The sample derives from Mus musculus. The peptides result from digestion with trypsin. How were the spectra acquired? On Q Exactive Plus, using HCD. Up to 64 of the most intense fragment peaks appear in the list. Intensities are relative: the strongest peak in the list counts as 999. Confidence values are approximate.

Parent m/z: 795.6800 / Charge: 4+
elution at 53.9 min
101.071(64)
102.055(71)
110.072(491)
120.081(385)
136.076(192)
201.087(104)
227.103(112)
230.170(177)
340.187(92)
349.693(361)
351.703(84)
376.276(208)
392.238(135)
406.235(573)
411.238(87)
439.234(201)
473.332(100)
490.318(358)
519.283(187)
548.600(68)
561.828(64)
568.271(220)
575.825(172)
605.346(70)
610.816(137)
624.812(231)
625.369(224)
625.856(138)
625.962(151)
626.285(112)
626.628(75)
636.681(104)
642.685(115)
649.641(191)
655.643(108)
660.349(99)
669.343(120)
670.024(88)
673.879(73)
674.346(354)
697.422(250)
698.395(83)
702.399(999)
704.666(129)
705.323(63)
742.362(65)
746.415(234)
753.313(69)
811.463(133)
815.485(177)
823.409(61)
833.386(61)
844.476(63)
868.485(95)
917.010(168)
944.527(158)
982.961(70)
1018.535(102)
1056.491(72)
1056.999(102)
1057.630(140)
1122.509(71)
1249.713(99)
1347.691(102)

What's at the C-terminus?
It is lysine (K).

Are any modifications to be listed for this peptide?
Yes. On the peptide: a TMT 6/10/11-plex tag on the N-terminus, phosphorylation on S4 and a TMT 6/10/11-plex tag on K23.

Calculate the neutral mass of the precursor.
3178.691 Da, obtained as 4 × (m/z − 1.00728).

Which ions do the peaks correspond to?
  702.399 y4
  406.235 b5-H3PO4++
  110.072 Imm-H
  120.081 Imm-F
  349.693 b4-H3PO4++
  490.318 y2
  674.346 b9++
  624.812 b8++
  568.271 b7++
  376.276 y1
  439.234 internal PPPF
  519.283 b7-H3PO4++
  815.485 y5
  230.170 tag ion
  575.825 b8-H3PO4++
  917.010 y14++
  944.527 y6
  811.463 b5-H3PO4
  227.103 internal PE
  1347.691 b9
  1249.713 b9-H3PO4
  868.485 y13++
  340.187 internal LPE
  351.703 y4++
  673.879 b10-H3PO4++
  102.055 Imm-E
  605.346 y3
  844.476 b13-H3PO4++

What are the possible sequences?
(tmt)-RENS(ph)LPEIVPPPFHTVLELPDNK(tmt)
Confidence in the match: 99%
Next best: nothing close